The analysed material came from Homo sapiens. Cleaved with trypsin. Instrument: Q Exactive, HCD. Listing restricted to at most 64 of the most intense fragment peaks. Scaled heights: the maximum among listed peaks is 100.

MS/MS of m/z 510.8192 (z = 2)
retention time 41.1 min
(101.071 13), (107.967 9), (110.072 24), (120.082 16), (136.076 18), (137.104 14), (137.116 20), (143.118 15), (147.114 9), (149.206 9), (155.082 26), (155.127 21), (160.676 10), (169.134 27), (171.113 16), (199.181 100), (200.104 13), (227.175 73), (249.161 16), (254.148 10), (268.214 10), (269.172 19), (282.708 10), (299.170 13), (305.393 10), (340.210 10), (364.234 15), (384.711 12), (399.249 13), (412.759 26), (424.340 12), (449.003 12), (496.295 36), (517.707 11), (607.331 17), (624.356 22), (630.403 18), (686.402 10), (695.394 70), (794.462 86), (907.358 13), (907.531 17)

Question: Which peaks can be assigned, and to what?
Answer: 101.071 is immonium Q; 137.116 is y1-H2O; 143.118 is internal VA-CO; 155.127 is y1; 171.113 is internal VA; 199.181 is a2; 200.104 is internal AQ; 227.175 is b2; 269.172 is y3; 299.170 is internal VAQ; 496.295 is y6; 607.331 is y7-NH3; 624.356 is y7; 695.394 is y8; 794.462 is y9

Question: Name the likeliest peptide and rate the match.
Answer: ILVAQGGLGGK(+8.01), probability 99%

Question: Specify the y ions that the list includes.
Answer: y1, y3, y6, y7, y8 and y9.